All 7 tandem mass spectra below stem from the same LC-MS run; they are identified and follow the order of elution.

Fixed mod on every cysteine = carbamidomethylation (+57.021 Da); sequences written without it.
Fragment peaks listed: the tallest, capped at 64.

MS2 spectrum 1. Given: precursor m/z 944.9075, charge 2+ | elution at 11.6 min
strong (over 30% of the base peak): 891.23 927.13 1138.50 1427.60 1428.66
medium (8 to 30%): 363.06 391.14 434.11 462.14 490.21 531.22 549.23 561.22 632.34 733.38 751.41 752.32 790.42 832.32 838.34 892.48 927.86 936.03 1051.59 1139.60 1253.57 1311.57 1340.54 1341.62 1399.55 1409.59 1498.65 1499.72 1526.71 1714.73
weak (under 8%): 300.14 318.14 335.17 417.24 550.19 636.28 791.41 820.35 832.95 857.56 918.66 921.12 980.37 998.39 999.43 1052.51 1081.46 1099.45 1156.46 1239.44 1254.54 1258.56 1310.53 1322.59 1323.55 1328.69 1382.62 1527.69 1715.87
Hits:
  [Gln->pyro-Glu]-QNHVSSDSCTGTAAVSER - 99%
PTMs: cyclisation to pyroglutamate on the N-terminus | Calculated mass: 1887.8017 Da | Explained intensity: 88% | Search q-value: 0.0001 | Organism: Trypanosoma brucei
Peaks accounted for: 391.14 y3+ | 490.21 y4+ | 561.22 y5+ | 632.34 y6+ | 733.38 y7+ | 790.42 y8+ | 891.23 y9+ | 1051.59 y10+ | 1138.50 y11+ | 1253.57 y12+ | 1340.54 y13+ | 1427.60 y14+ | 1526.71 y15+ | 832.32 y16++ | 363.06 b3+ | 462.14 b4+ | 549.23 b5+ | 636.28 b6+ | 751.41 b7+ | 838.34 b8+ | 998.39 b9+ | 1099.45 b10+ | 1156.46 b11+ | 1328.69 b13+ | 1399.55 b14+ | 1498.65 b15+ | 1714.73 b17+ | 1322.59 y13-H2O+ | 1409.59 y14-H2O+ | 531.22 b5-H2O+ | 820.35 b8-H2O+ | 980.37 b9-H2O+ | 1081.46 b10-H2O+ | 1239.44 b12-H2O+ | 1310.53 b13-H2O+ | 1311.57 b13-NH3+ | 1382.62 b14-NH3+ | 335.17 a3+ | 434.11 a4+ | 936.03 precursor-H2O++ | 550.19 b5+ isotope | 752.32 b7+ isotope | 791.41 y8+ isotope | 1052.51 y10+ isotope | 1139.60 y11+ isotope | 1254.54 y12+ isotope | 1341.62 y13+ isotope | 1428.66 y14+ isotope | 1499.72 b15+ isotope | 1527.69 y15+ isotope | 1715.87 b17+ isotope

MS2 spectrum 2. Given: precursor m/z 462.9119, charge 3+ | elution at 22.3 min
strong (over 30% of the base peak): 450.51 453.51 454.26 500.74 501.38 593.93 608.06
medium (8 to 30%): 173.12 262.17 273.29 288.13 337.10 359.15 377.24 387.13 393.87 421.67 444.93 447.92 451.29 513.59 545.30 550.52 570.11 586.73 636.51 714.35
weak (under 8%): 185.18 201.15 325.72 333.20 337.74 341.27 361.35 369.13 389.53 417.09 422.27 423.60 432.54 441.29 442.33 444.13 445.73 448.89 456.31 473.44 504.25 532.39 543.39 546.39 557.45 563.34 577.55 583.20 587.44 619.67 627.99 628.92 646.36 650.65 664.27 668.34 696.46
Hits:
  NVEDSQNRRIR - 90%
PTMs: none | Calculated mass: 1385.7124 Da | Explained intensity: 16% | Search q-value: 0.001 | Organism: Trypanosoma brucei
Peaks accounted for: 288.13 y2+ | 444.13 y3+ | 714.35 y5+ | 421.67 y6++ | 587.44 y9++ | 545.30 b5+ | 273.29 b5++ | 337.10 b6++ | 550.52 b9++ | 546.39 b5+ isotope

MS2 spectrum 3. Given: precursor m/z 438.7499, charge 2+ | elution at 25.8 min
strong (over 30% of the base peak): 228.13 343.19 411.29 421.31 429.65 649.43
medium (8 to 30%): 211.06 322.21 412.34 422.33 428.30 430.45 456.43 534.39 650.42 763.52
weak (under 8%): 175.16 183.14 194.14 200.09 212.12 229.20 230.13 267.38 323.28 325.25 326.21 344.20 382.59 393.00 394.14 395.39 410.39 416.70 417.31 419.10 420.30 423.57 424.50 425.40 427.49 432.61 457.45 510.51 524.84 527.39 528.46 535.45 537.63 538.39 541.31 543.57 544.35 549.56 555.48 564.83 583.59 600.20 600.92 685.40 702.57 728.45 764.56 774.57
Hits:
  LNDIVFR - 99%
PTMs: none | Calculated mass: 875.4865 Da | Explained intensity: 73% | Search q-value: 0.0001 | Organism: Trypanosoma brucei
Peaks accounted for: 175.16 y1+ | 322.21 y2+ | 421.31 y3+ | 534.39 y4+ | 649.43 y5+ | 763.52 y6+ | 228.13 b2+ | 343.19 b3+ | 456.43 b4+ | 555.48 b5+ | 211.06 b2-NH3+ | 326.21 b3-NH3+ | 538.39 b5-NH3+ | 685.40 b6-NH3+ | 200.09 a2+ | 428.30 a4+ | 527.39 a5+ | 429.65 precursor-H2O++ | 422.33 y3+ isotope | 457.45 b4+ isotope | 535.45 y4+ isotope | 650.42 y5+ isotope | 764.56 y6+ isotope

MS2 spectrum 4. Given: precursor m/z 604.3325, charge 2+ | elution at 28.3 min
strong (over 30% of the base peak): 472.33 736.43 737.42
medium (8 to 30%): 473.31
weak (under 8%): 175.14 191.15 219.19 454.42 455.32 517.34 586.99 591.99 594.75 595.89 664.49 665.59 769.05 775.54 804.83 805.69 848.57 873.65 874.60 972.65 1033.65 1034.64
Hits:
  AFVFRDPSLR - 90%
PTMs: none | Calculated mass: 1206.6509 Da | Explained intensity: 87% | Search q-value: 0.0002 | Organism: Trypanosoma brucei
Peaks accounted for: 175.14 y1+ | 472.33 y4+ | 219.19 b2+ | 736.43 b6+ | 455.32 y4-NH3+ | 191.15 a2+ | 473.31 y4+ isotope | 737.42 b6+ isotope

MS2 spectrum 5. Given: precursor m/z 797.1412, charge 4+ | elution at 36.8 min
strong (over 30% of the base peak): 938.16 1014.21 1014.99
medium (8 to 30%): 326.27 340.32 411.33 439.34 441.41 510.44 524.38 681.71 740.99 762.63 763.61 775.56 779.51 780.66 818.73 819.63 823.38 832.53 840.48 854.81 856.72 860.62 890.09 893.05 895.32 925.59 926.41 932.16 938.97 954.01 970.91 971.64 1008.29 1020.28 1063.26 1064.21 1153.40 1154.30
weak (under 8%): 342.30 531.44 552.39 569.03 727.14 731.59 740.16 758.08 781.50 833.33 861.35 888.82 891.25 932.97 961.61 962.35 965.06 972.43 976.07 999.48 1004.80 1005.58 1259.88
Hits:
  RENIRPDVVGVGCALAACADANRSEEVEK - 90%
PTMs: only the fixed ones | Calculated mass: 3184.5353 Da | Explained intensity: 37% | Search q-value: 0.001 | Organism: Trypanosoma brucei
Peaks accounted for: 775.56 y14++ | 976.07 y18++ | 1153.40 y22++ | 441.41 b7++ | 569.03 b10++ | 762.63 b14++ | 854.81 b16++ | 890.09 b17++ | 1005.58 b19++ | 1063.26 b20++ | 938.16 b26+++ | 970.91 b27+++ | 1014.21 b28+++

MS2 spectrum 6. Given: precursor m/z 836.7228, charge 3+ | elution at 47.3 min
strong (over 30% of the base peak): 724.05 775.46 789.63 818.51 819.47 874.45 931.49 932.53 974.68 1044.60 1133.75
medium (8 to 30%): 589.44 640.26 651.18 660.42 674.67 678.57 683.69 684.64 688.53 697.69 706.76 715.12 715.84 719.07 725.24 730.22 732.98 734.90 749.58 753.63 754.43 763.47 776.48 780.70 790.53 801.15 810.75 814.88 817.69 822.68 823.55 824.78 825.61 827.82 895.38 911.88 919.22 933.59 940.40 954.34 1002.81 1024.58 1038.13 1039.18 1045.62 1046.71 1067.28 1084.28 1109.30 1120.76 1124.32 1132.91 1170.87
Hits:
  APTYDEVRDACSVLGVDVDSDPK - 99%
PTMs: only the fixed ones | Calculated mass: 2507.1486 Da | Explained intensity: 32% | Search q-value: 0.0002 | Organism: Trypanosoma brucei
Peaks accounted for: 660.42 y6+ | 775.46 y7+ | 874.45 y8+ | 931.49 y9+ | 1044.60 y10+ | 1170.87 y21++ | 732.98 b13++ | 789.63 b14++ | 974.68 b18++ | 724.05 b13-H2O++ | 1045.62 y10+ isotope

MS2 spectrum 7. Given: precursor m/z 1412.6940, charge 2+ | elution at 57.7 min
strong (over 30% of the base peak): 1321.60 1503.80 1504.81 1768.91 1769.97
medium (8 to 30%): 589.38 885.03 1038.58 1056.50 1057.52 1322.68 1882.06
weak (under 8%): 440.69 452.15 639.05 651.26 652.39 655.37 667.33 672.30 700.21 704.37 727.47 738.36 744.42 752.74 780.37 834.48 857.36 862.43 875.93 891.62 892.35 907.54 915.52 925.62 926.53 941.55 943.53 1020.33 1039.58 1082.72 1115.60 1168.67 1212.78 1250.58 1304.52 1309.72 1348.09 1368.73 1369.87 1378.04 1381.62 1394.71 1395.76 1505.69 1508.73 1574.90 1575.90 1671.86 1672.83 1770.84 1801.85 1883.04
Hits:
  FEEYMSGVLPPAPPPPPSEQEAISVR - 90%
PTMs: none | Calculated mass: 2823.3789 Da | Explained intensity: 81% | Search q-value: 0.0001 | Organism: Trypanosoma brucei
Peaks accounted for: 1115.60 y10+ | 1212.78 y11+ | 1309.72 y12+ | 1503.80 y14+ | 1574.90 y15+ | 1671.86 y16+ | 1768.91 y17+ | 885.03 y17++ | 1882.06 y18+ | 941.55 y18++ | 943.53 b8+ | 1056.50 b9+ | 1250.58 b11+ | 1321.60 b12+ | 1038.58 b9-H2O+ | 672.30 a5+ | 915.52 a8+ | 1039.58 b9-H2O+ isotope | 1057.52 b9+ isotope | 1322.68 b12+ isotope | 1504.81 y14+ isotope | 1575.90 y15+ isotope | 1672.83 y16+ isotope | 1769.97 y17+ isotope | 1883.04 y18+ isotope

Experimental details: Taxonomy: Trypanosoma brucei brucei TREU927. The digestion used trypsin. Instrument | LTQ Orbitrap Elite. Low-resolution MS/MS; allow 0.5 m/z on fragment masses.